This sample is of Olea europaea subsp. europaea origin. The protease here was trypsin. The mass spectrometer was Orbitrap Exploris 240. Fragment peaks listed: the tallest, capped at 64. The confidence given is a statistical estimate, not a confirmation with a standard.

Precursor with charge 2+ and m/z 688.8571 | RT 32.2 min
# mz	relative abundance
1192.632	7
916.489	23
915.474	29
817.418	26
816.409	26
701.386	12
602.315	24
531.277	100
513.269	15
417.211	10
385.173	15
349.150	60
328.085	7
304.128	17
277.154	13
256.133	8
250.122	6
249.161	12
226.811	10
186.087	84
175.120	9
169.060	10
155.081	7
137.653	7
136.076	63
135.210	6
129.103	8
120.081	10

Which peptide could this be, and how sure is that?
  ANYLVDVAPGTEK, 0.99

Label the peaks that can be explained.
129.103 [y1-H2O], 136.076 [Imm-Y], 155.081 [int PG], 169.060 [b2-NH3], 186.087 [b2], 249.161 [int YL-CO], 277.154 [int YL], 349.150 [b3], 385.173 [int PGTE], 513.269 [y5-H2O], 531.277 [y5], 602.315 [y6], 701.386 [y7], 816.409 [y8], 817.418 [y8 13C], 915.474 [y9]

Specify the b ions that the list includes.
b2 and b3.

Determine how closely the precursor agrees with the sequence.
m/z calculated: 688.8564. Resulting error: +0.9 ppm.

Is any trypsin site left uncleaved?
Count: 0.

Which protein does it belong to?
Probable LRR receptor-like serine threonine-kinase At1g67720 (OLEA9_A060670, A0A8S0PU69), residues 223 to 235.